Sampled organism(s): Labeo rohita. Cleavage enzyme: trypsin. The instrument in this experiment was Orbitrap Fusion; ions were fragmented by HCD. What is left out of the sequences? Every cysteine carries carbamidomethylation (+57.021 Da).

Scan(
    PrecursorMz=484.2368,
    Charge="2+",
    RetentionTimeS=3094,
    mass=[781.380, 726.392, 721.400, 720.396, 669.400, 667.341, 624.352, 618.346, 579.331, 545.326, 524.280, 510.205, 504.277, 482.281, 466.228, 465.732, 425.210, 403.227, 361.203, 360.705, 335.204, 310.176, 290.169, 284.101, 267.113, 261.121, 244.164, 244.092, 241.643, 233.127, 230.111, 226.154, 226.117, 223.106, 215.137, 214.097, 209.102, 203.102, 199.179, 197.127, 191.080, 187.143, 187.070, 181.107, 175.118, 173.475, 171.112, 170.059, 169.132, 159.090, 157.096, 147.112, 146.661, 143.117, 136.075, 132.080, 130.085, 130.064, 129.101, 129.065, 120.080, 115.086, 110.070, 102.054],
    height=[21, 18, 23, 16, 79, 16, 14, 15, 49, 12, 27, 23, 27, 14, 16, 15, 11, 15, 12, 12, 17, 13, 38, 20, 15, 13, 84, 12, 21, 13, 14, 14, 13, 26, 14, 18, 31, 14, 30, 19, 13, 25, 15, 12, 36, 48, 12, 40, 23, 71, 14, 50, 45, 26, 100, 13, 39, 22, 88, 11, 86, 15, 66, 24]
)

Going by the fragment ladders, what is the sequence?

Since the precursor at m/z 484.2368 has charge 2+, its neutral mass is 966.459 Da.

y series, read from the C-terminus, starting from water plus a proton (19.018):
y1 147.112: +128.094 = K
y2 244.164: +97.052 = P
y4 504.277: +260.113 = a gap consistent with L/I + M(+15.99), or P + Y
y5 667.341: +163.064 = Y
y6 781.380: +114.039 = N
How far from the last y ion to MH+? 186.09 = W

These steps get as far as WNY[260.113 Da]PK, leaving the gaps open.

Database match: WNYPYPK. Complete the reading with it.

- PY: calculated 260.116, observed 260.113
Calculated mass 966.460 Da; observed 966.459 Da.

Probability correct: 0.99
Peak identities: 147.112 = y1, 244.164 = y2, 504.277 = y4, 667.341 = y5, 781.380 = y6, 129.101 = y1-H2O, 130.085 = y1-NH3, 226.154 = y2-H2O, 284.101 = b2-NH3, 136.075 = imm Y, 159.090 = imm W